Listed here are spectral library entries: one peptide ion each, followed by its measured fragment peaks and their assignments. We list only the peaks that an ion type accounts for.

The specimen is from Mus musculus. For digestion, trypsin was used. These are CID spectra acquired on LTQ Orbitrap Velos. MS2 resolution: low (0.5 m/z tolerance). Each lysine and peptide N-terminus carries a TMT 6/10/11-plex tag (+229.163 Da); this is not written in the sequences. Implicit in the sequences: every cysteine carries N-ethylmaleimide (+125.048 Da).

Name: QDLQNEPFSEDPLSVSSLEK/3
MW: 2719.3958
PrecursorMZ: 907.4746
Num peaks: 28
376.3 15 y_1
505.3 38 y_2
506.3 11 y_2 isotope
586.4 7 b_3
595.0 7 y_9++
618.4 12 y_3
705.5 10 y_4
760.4 9 y_12++
792.4 42 y_5
793.5 21 y_5 isotope
815.3 7 b_12++
874.5 7 y_6-NH3
882.8 20 y_14++
891.5 16 y_6
956.2 100 b_15-H2O++
965.3 18 b_15++
978.4 12 y_7
1008.7 28 b_16++
1052.1 8 b_17++
1099.7 58 b_18-H2O++
1108.8 25 b_18++
1173.3 34 b_19++
1188.6 9 y_9
1201.5 16 b_8
1417.6 10 b_10
1418.7 11 b_10 isotope
1532.6 14 b_11
1533.6 14 b_11 isotope
Confidence: 99%

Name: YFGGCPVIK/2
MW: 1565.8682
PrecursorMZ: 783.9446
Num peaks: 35
365.2 20 a_1
376.2 54 y_1
377.3 6 y_1 isotope
393.2 52 b_1
394.1 7 b_1 isotope
489.4 41 y_2
490.3 5 y_2 isotope
512.3 14 a_2
540.3 43 b_2
541.3 5 b_2 isotope
597.3 23 b_3
598.4 5 b_3 isotope
654.4 21 b_4
655.3 5 b_4 isotope
685.4 96 y_4
686.4 18 y_4 isotope
775.0 14 p-H2O++
854.4 26 a_5
882.4 68 b_5
883.3 15 b_5 isotope
913.5 19 y_5
914.6 5 y_5 isotope
970.5 25 y_6
971.6 6 y_6 isotope
979.5 4 b_6
1027.5 80 y_7
1028.6 16 y_7 isotope
1050.5 13 a_7
1078.4 52 b_7
1079.5 12 b_7 isotope
1163.5 8 a_8
1174.6 100 y_8
1175.6 19 y_8 isotope
1191.5 65 b_8
1192.5 14 b_8 isotope
Confidence: 99%

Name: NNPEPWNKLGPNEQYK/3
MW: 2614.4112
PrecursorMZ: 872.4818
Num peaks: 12
376.2 29 y_1
458.3 27 b_2
539.3 18 y_2
684.4 41 b_4
720.0 30 b_8++
776.7 36 b_9++
805.2 45 b_10++
966.9 71 y_12++
967.6 100 b_6
990.5 17 y_6-NH3
1007.5 23 y_6
1064.5 30 y_7
Confidence: 99%